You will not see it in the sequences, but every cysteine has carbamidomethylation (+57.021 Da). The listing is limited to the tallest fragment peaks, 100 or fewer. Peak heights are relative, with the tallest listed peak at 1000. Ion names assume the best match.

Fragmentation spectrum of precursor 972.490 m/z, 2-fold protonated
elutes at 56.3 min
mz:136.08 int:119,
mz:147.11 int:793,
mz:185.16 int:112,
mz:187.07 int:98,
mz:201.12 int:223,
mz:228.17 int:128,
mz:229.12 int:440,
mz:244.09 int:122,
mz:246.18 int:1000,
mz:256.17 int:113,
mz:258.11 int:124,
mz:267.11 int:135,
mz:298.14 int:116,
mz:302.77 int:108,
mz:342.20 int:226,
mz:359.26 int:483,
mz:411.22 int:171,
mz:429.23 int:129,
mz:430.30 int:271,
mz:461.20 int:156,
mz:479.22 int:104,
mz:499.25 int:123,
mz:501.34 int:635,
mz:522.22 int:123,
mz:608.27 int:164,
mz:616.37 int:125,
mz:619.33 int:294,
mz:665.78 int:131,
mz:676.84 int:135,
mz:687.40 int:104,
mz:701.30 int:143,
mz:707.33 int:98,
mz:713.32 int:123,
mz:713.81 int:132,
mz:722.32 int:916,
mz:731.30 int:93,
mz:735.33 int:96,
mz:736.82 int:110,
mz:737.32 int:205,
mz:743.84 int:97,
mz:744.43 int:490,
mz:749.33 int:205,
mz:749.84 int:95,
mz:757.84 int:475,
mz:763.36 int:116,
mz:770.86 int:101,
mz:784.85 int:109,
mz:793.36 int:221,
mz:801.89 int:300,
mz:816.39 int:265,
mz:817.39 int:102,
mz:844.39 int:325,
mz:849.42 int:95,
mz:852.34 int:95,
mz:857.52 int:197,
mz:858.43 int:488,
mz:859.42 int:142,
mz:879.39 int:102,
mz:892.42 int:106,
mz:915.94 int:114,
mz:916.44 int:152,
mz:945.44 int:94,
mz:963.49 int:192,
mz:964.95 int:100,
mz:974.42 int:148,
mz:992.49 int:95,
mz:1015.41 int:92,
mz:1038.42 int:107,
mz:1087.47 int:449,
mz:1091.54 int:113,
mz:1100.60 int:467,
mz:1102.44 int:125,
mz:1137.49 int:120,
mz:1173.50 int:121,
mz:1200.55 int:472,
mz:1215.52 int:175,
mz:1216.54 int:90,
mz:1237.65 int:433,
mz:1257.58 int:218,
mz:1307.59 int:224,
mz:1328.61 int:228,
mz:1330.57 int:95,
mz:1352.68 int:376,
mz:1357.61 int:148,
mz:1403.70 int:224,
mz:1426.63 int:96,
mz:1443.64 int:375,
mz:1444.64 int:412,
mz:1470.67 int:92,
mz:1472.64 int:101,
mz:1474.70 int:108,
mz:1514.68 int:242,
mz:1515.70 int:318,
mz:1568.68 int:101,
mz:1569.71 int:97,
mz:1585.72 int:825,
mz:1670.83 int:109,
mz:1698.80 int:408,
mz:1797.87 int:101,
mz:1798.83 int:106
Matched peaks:
y1 147.11
y2 246.18
y3 359.26
y4 430.30
y5 501.34
y6 616.37
y7 687.40
y8 744.43
y9 857.52
y11 1100.60
y12 1237.65
y12++ 619.33
y13 1352.68
y13++ 676.84
y15++ 801.89
y16++ 858.43
y17++ 915.94
b2 229.12
b3 342.20
b4 429.23
b6 707.33
b7 844.39
b9 1087.47
b10 1200.55
b11 1257.58
b12 1328.61
b13 1443.64
b13++ 722.32
b14 1514.68
b14++ 757.84
b15 1585.72
b15++ 793.36
b16 1698.80
b17 1797.87
y2-H2O 228.17
y16-H2O++ 849.42
b4-H2O 411.22
b13-NH3 1426.63
b13-H2O++ 713.32
b13-NH3++ 713.81
b14-NH3++ 749.33
b15-NH3 1568.68
b15-NH3++ 784.85
a2 201.12
a7 816.39
precursor-H2O++ 963.49
internal AD 187.07
internal EN 244.09
internal AAL 256.17
internal ADA 258.11
internal HE 267.11
internal DLSY 479.22
immonium Y 136.08
y17++ isotope 916.44
b13 isotope 1444.64
b14 isotope 1515.70
Best match: IDLSYDHENLGADAALVK
Confidence in the match: very high
Mods: none; Chemical formula: C85H134N22O30; Intensity explained: 75%; Cleavages seen: 16 of 17; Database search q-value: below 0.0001; Neutral mass: 1942.965 Da; Order taken from the database: E8-N9

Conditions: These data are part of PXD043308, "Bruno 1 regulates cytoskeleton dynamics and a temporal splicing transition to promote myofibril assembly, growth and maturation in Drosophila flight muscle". The biological material was derived from Drosophila melanogaster. Experimental condition: material: flight muscle. Cleavage enzyme: trypsin. Setup: Q Exactive HF, HCD.